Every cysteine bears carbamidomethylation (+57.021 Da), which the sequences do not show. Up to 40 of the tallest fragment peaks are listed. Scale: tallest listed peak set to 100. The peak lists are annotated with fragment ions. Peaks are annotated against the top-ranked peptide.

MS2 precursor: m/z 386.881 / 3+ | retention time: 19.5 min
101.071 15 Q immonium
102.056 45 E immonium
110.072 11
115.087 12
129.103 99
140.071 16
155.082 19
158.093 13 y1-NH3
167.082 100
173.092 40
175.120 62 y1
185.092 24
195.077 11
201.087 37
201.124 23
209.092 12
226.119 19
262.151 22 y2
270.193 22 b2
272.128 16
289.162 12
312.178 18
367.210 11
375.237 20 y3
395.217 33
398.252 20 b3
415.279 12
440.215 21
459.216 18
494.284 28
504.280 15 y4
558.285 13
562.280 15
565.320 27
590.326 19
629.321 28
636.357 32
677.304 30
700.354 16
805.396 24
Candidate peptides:
  RLQQEELSR [99%]
PTMs: none | Molecular formula: C47H83N17O17 | Monoisotopic mass: 1157.6153 Da | Intensity explained: 23% | Backbone bonds with an ion: 6 of 8 | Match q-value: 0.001 | From protein: Cytidylate kinase (cmk, A0AA87NSD3) | Protein positions: 768-776 | Precursor neutral mass: 1157.621 Da

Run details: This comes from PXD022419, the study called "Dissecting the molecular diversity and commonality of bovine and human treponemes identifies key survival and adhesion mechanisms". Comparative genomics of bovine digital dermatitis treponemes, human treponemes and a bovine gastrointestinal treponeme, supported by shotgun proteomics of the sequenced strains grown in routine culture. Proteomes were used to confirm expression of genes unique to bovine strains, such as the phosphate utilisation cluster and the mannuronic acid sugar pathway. The peptides come from proteins digested with trypsin. Data were collected on Q Exactive.